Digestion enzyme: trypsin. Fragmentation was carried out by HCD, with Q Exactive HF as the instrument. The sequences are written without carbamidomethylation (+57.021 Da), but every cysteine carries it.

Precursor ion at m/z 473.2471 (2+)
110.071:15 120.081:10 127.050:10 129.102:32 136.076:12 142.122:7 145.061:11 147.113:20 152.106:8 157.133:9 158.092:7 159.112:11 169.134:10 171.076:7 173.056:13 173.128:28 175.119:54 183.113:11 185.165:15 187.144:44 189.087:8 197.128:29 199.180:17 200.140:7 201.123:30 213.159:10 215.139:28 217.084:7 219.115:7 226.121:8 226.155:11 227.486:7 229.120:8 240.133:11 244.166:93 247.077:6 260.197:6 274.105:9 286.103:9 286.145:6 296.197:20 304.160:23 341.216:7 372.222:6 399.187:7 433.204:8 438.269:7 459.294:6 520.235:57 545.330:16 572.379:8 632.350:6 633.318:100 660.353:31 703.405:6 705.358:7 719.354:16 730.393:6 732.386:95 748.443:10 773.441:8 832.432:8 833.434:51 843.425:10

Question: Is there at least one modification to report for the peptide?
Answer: No modification to report.

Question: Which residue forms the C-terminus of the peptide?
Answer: It is lysine (K).

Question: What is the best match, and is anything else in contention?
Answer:
  GDLDTSIPK (99%)

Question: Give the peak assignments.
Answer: 129.102 y1-H2O | 145.061 a2 | 147.113 y1 | 173.056 b2 | 226.155 y2-H2O | 244.166 y2 | 545.330 y5 | 660.353 y6 | 773.441 y7
Looks chimeric with: LTVLSEER/2 at m/z 473.76, with 175.119 y1 | 215.139 b2 | 304.160 y2 | 433.204 y3 | 520.235 y4 | 633.318 y5 | 732.386 y6 | 833.434 y7